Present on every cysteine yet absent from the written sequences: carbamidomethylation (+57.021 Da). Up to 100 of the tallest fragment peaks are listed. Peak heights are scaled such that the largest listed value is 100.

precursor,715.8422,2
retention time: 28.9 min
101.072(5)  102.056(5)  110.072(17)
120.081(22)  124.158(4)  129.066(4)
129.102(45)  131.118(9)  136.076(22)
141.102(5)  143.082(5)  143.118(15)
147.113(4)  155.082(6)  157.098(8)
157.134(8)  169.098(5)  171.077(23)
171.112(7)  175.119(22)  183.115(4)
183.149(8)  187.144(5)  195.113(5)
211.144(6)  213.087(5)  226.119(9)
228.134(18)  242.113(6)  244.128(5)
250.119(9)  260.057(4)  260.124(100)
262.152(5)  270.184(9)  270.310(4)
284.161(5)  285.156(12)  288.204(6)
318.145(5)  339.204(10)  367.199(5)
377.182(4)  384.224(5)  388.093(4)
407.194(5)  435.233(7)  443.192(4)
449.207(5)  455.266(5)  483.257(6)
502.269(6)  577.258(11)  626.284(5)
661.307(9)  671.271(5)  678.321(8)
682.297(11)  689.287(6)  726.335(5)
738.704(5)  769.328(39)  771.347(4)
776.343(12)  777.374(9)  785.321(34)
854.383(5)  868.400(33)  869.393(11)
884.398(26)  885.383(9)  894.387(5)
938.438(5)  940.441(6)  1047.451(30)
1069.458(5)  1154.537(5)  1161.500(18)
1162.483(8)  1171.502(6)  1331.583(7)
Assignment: not identified
Measured neutral mass: 1429.670 Da

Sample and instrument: The study covers Anaerostipes caccae and Pseudoramibacter alactolyticus. Recorded for this sample: material: cells; time: mid-exponential phase. Digested with trypsin. Fragmentation was carried out by HCD, with Q Exactive as the instrument.